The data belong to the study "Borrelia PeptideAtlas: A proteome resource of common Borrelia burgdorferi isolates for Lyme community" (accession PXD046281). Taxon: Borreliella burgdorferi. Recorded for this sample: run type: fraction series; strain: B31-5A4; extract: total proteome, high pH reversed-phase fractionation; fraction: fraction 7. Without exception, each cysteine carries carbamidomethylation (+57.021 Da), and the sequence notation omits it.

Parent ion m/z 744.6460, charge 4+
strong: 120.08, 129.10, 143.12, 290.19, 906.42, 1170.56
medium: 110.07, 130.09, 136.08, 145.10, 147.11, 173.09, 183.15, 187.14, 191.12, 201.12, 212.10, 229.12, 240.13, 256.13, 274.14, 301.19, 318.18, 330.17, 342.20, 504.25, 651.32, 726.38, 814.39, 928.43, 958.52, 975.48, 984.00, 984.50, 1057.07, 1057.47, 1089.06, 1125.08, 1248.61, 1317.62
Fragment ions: -
Putative peptide: unidentified